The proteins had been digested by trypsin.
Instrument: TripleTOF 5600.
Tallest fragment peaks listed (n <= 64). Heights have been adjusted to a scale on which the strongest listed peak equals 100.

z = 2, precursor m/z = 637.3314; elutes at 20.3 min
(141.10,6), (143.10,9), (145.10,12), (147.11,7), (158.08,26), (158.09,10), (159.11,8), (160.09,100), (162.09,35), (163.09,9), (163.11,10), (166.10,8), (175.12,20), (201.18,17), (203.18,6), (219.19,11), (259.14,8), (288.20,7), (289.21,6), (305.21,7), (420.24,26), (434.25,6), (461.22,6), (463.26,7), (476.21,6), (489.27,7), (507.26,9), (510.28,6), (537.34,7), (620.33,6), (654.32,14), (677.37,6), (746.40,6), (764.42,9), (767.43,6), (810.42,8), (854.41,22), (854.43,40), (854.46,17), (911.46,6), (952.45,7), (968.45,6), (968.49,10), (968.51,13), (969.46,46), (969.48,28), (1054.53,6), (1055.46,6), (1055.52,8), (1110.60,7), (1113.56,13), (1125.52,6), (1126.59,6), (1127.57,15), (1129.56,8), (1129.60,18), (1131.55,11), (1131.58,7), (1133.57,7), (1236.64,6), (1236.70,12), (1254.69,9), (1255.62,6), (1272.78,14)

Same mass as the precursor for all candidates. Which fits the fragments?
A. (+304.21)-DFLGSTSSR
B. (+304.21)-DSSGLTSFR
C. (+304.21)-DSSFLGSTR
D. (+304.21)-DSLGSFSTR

D: (+304.21)-DSLGSFSTR.

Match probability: 99%
Peak assignments:
175.12  y1 +R
654.32  y6
854.43  y8 +SL
420.24  b1 +(+304.21)-D
507.26  b2 +S
677.37  b4 +LG
764.42  b5 +S
911.46  b6 +F
158.09  y1-17
259.14  y2-17
746.40  b5-18